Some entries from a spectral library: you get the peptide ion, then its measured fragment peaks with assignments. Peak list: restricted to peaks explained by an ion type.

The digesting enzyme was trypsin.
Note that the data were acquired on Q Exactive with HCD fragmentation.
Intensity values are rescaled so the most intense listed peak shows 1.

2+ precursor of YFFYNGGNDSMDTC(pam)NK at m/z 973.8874
(136.0755, 0.498) imm Y
(147.1126, 0.042) y1
(172.0714, 0.022) NG internal
(244.1287, 0.032) y2-NH3
(261.1553, 0.139) y2
(267.1487, 0.070) FF-CO internal
(276.1007, 0.026) TC(pam) internal
(278.1133, 0.060) YN internal
(283.1436, 1.000) a2
(289.0961, 0.019) C(pam)N internal
(295.1435, 0.068) FF internal
(311.1385, 0.817) b2
(335.1359, 0.025) YNG internal
(344.1194, 0.016) GGND internal
(391.1273, 0.022) DTC(pam) internal
(418.1748, 0.032) y3-NH3
(425.1813, 0.058) FYN internal
(435.2014, 0.169) y3
(458.2068, 0.178) b3
(536.2491, 0.237) y4
(651.2756, 0.147) y5
(782.3155, 0.066) y6
(869.3480, 0.132) y7
(984.3745, 0.073) y8
(1098.4183, 0.048) y9
(1155.4402, 0.078) y10
(1194.4565, 0.016) y11-H2O
(1195.4421, 0.032) y11-NH3
(1212.4614, 0.190) y11
(1308.4919, 0.017) y12-H2O
(1309.4822, 0.074) y12-NH3
(1326.5044, 0.156) y12
(1472.5422, 0.038) y13-NH3
(1473.5439, 0.038) y13-NH3 iso1
(1489.5665, 0.092) y13
(1619.6132, 0.016) y14-NH3
(1636.6337, 0.038) y14
(1637.6354, 0.046) y14 iso1
Confidence: 0.90

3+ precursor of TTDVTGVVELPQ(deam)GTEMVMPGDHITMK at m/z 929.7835
(201.1231, 0.124) VT internal
(203.1024, 0.173) b2
(227.1024, 0.119) PQ(deam) internal
(229.1180, 0.201) VE internal
(258.1443, 0.176) VTG internal
(284.1236, 0.083) PQ(deam)G internal
(300.1186, 0.460) b3-H2O
(316.1499, 0.137) TDV internal
(318.1292, 0.663) b3
(357.2126, 0.129) VTGV internal
(373.1709, 0.085) DVTG internal
(379.2002, 0.179) y3
(385.2080, 0.128) GVVE internal
(389.2025, 0.176) a4
(399.1868, 0.084) b4-H2O
(407.1668, 0.118) PGDH internal
(417.1977, 0.152) b4
(449.7259, 0.100) y8 2+
(492.2851, 0.082) y4
(514.2123, 0.103) PQ(deam)GTE internal
(518.2488, 0.075) b5
(520.2511, 0.165) PGDHI internal
(557.2545, 0.190) b6-H2O
(575.2659, 0.131) b6
(629.3443, 0.281) y5
(645.2542, 0.092) PQ(deam)GTEM internal
(656.3243, 0.125) b7-H2O
(674.3351, 0.151) b7
(880.4365, 0.096) y8-H2O
(886.9065, 0.281) y16 2+
(898.4441, 1.000) y8
(1029.4846, 0.401) y9
(1128.5516, 0.193) y10
(1259.5957, 0.131) y11
(1546.7052, 0.114) y14
(1772.8052, 0.400) y16
Confidence: 0.95

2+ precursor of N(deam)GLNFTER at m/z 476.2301
(74.0606, 0.025) imm T
(86.0969, 1.000) imm L/I
(87.0556, 0.048) imm N
(112.0870, 0.013) imm R-NH3
(120.0808, 0.068) imm F
(143.1177, 0.071) GL-CO internal
(145.0606, 0.048) a2
(158.0921, 0.018) y1-NH3
(171.1125, 0.020) GL internal
(173.0555, 0.068) b2
(175.1187, 0.134) y1
(200.1393, 0.012) LN-CO internal
(228.1339, 0.029) LN internal
(231.0976, 0.014) TE internal
(234.1233, 0.020) NF-CO internal
(258.1444, 0.057) a3
(262.1186, 0.016) NF internal
(286.1384, 0.021) b3
(287.1349, 0.015) y2-NH3
(304.1609, 0.049) y2
(383.1560, 0.017) b4-NH3
(388.1812, 0.017) y3-NH3
(405.2087, 0.110) y3
(552.2772, 0.181) y4
(649.2927, 0.067) y5-NH3
(666.3194, 0.243) y5
(779.4023, 0.014) y6
(836.4254, 0.015) y7
Confidence: 0.98

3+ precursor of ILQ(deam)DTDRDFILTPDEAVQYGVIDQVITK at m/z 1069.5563
(227.1753, 0.101) b2
(228.1341, 0.095) VQ internal
(244.0926, 0.078) DQ internal
(248.1603, 0.300) y2
(314.1344, 0.134) TPD internal
(316.1138, 0.139) DEA internal
(342.1295, 0.547) PDE internal
(343.1611, 0.119) DQV internal
(357.1766, 0.097) IDQ internal
(361.2443, 0.278) y3
(413.1665, 0.722) PDEA internal
(443.1768, 0.113) TPDE internal
(456.2455, 0.117) VIDQ internal
(460.3130, 0.144) y4
(512.2350, 0.249) PDEAV internal
(553.2617, 0.078) b9 2+
(571.3430, 0.069) y5-NH3
(588.3715, 0.227) y5
(623.3447, 0.084) y11-H2O 2+
(640.2935, 0.209) PDEAVQ internal
(703.3983, 0.312) y6
(716.8685, 0.063) b12 2+
(717.3708, 0.069) b12 2+ iso1
(816.4823, 0.394) y7
(915.5515, 0.155) y8
(958.4461, 0.151) b8
(972.5726, 0.806) y9
(1077.5215, 0.094) a9
(1105.5164, 0.369) b9
(1135.6361, 0.642) y10
(1190.6052, 0.154) a10
(1218.6010, 0.655) b10
(1246.6722, 0.292) y11-NH3
(1263.6946, 0.361) y11
(1303.6915, 0.146) a11
(1331.6853, 0.737) b11
(1362.7643, 0.182) y12
(1404.7378, 0.154) a12
(1414.7206, 0.311) b12-H2O
(1432.7325, 1.000) b12
(1644.8147, 0.078) b14
(1773.8564, 0.082) b15
(1774.9147, 0.276) y16
(1844.8928, 0.103) b16
(1845.8932, 0.135) b16 iso1
(1915.9656, 0.066) a17
(1943.9631, 0.121) b17
(1944.9647, 0.168) b17 iso1
Confidence: 0.90

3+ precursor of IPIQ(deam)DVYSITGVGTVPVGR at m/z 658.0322
(136.0755, 0.190) imm Y
(157.0970, 0.049) GV internal
(159.0762, 0.074) TG internal
(169.1333, 0.095) VP-CO internal
(173.1282, 0.099) SI-CO internal
(175.1187, 0.119) y1
(183.1490, 0.126) a2
(197.1282, 0.133) VP internal
(201.1232, 0.080) SI internal
(211.1438, 0.120) b2
(214.6341, 0.067) y4 2+
(215.1385, 0.082) IT internal
(232.1400, 0.058) y2
(240.1339, 0.076) TGV-H2O internal
(243.1338, 0.047) IQ(deam) internal
(254.1496, 0.039) PVG internal
(258.1445, 0.048) TGV internal
(315.1658, 0.086) TGVG internal
(340.1860, 0.095) PIQ(deam) internal
(358.1600, 0.065) IQ(deam)D internal
(411.2342, 0.159) y4-NH3
(428.2609, 0.835) y4
(455.2127, 0.199) PIQ(deam)D internal
(527.3290, 0.168) y5
(554.2822, 0.156) PIQ(deam)DV internal
(568.2970, 0.072) b5
(628.3771, 0.222) y6
(685.3979, 1.000) y7
(717.3443, 0.107) PIQ(deam)DVY internal
(784.4670, 0.104) y8
(823.4766, 0.091) y9-H2O
(830.4294, 0.105) b7
(841.4879, 0.314) y9
(899.4492, 0.279) b8-H2O
(917.4608, 0.149) b8
(924.5256, 0.078) y10-H2O
(942.5353, 0.157) y10
(1012.5349, 0.044) b9-H2O
(1188.6132, 0.040) b11
Confidence: 0.95